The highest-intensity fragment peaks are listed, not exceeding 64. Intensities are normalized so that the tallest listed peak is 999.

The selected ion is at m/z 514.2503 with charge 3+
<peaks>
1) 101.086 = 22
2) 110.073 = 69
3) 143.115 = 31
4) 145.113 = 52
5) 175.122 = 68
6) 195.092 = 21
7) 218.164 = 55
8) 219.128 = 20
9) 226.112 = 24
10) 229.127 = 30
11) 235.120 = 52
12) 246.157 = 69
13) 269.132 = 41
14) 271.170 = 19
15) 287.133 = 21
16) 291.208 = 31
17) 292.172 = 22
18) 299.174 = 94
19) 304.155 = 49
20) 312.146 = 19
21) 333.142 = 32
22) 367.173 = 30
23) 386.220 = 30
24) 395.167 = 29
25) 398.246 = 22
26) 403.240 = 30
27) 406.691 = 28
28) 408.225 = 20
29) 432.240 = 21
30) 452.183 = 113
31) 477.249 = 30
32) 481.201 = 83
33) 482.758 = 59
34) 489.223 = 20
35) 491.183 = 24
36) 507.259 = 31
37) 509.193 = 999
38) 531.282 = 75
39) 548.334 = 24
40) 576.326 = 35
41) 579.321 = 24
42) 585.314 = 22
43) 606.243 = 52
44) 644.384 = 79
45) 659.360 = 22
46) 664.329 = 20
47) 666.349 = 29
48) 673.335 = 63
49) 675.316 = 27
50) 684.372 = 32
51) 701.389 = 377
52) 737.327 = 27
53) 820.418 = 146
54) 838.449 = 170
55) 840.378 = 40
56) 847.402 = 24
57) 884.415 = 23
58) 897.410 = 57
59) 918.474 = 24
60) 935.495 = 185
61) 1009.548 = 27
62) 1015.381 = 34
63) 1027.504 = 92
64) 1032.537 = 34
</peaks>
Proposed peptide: (itraq4)-TC(mmts)GGPPHGIQVER
Est. probability: 99%
Modifications: an iTRAQ 4-plex tag on the N-terminus and methylthio (MMTS) blocking on C2 | Monoisotopic mass: 1539.7408 Da | Share of listed intensity explained: 63% | Cleavages seen: 10 of 12 | Measured neutral mass: 1539.729 Da | Residues the ladder does not order: C2-G3, Q10-V11
Peak identities: imm. H 110.073 | y1 175.122 | a1 218.164 | b1 246.157 | y2-NH3 287.133 | y2 304.155 | b3 452.183 | a4 481.201 | b4-H2O 491.183 | b4 509.193 | y4 531.282 | b5 606.243 | y5 644.384 | b12-NH3++ 675.316 | y6-NH3 684.372 | y6 701.389 | y7 838.449 | b7 840.378 | y8-NH3 918.474 | y8 935.495 | y9 1032.537

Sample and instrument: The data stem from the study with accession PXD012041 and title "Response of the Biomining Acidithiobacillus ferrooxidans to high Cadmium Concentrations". In terms of species, the sample is from Acidithiobacillus ferrooxidans ATCC 53993. Conditions of this sample: strain: ATCC 53993; material: cells; itraq mix: control (114), adapted to 100 mM CdSO4 (115), 60 min shock in 75 mM CdSO4 (116). Protein digestion was performed with trypsin. Instrument | TripleTOF 5600.